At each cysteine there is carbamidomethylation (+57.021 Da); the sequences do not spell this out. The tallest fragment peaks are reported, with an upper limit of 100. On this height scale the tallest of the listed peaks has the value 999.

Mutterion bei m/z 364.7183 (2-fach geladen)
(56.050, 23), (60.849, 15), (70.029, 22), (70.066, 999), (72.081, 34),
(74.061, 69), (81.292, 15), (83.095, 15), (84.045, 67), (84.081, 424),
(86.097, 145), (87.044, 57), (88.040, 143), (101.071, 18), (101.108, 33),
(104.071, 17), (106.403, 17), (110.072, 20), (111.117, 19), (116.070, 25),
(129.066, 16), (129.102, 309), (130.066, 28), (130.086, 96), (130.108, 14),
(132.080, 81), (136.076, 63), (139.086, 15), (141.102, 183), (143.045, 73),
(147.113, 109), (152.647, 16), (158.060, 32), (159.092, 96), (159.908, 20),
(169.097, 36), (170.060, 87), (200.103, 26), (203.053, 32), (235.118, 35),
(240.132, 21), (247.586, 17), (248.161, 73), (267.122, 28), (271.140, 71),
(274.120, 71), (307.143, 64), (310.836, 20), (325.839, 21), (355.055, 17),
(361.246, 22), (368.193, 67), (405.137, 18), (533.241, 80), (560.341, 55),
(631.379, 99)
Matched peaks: 70.066 is Imm-P, 74.061 is Imm-T, 84.045 is Imm-Q-17, 84.081 is Imm-K-17, 86.097 is Imm-L/I, 101.071 is Imm-Q, 101.108 is Imm-K, 129.102 is y1-18, 130.086 is y1-17, 141.102 is a2, 147.113 is y1, 169.097 is b2, 200.103 is internal AQ, 240.132 is b3, 248.161 is y2, 271.140 is internal AAQ, 361.246 is y3, 368.193 is b4, 560.341 is y5, 631.379 is y6
Hits:
- PAAQITK, almost certain
Molecular formula: C32H57N9O10 | Precursor error: -1.1 ppm | Bonds covered: 6 of 6 | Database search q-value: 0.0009 | Taxon: Homo sapiens | Measured neutral mass: 727.422 Da

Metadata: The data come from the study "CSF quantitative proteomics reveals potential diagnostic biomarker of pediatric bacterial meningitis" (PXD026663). The sample analysed here came from Homo sapiens. Sample conditions: material: cerebrospinal fluid. Proteolysis was carried out with trypsin. Instrument | Q Exactive. Note that fragments of known charge are reported as if singly charged.